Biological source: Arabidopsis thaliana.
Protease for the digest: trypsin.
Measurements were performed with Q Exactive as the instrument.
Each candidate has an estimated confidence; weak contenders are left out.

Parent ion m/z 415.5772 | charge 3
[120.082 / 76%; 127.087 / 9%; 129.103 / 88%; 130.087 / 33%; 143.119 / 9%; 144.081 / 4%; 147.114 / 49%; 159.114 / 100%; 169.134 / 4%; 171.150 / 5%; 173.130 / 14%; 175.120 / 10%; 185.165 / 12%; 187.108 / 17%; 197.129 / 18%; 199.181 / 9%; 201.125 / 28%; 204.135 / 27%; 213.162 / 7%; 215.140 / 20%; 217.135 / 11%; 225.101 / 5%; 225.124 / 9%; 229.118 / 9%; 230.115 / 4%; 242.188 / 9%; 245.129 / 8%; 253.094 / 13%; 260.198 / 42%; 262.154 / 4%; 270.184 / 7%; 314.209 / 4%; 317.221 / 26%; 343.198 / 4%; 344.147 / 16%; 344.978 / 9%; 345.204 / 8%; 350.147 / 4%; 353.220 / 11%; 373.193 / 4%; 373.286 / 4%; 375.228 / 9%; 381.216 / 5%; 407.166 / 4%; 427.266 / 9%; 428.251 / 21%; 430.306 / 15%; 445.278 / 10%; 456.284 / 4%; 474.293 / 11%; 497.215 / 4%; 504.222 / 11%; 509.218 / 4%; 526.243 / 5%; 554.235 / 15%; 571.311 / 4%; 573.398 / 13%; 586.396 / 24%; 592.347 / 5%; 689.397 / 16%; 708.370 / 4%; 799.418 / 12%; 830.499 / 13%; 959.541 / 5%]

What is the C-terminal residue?
Lysine [K].

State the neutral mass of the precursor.
In daltons, 1243.710, from (m/z − 1.00728) × 3.

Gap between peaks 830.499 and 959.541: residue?
The gap equals 129.042 and corresponds to glutamate (E), which has a residue mass of 129.043.

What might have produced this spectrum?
{"SVVEDLKVDLK": 0.99}

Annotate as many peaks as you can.
129.103 [y1-H2O], 130.087 [y1-NH3], 147.114 [y1], 159.114 [a2], 187.108 [b2], 242.188 [y2-H2O], 260.198 [y2], 343.198 [int. KVD], 344.147 [int. VED], 375.228 [y3], 456.284 [y4-H2O], 474.293 [y4], 830.499 [y7], 959.541 [y8]